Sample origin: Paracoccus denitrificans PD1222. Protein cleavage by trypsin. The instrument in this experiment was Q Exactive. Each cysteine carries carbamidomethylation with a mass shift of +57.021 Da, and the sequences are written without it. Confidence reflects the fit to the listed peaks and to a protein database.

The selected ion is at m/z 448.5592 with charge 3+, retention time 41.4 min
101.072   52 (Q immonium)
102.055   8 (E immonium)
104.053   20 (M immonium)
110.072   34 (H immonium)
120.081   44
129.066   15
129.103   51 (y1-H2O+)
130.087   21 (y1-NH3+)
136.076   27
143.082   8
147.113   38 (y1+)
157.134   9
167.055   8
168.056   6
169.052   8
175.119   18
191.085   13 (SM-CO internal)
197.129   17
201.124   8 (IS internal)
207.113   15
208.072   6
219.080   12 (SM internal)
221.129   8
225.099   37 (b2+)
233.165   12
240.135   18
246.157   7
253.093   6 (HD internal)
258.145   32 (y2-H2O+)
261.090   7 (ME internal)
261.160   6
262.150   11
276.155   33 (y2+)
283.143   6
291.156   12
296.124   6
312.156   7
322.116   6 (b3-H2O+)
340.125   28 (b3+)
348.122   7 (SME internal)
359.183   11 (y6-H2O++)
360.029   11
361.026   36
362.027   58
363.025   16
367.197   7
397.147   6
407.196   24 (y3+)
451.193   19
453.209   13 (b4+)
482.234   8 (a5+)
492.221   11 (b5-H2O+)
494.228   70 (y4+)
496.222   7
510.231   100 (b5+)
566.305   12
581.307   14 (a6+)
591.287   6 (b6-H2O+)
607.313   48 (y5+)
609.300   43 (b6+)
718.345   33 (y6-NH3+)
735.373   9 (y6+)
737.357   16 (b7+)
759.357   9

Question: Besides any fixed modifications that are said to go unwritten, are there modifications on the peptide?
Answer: Modifications to report: none.

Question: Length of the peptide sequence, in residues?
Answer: Length: 12 residues.

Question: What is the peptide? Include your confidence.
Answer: SHDLGVQISMEK - near certain

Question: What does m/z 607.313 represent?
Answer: m/z 607.313 is identified as y5+, representing the last 5 residues (ISMEK), charge 1+.

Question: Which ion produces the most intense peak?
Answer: mz=510.231; ion=b5+; description=the first 5 residues (SHDLG), charge 1+

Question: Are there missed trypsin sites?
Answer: None were missed.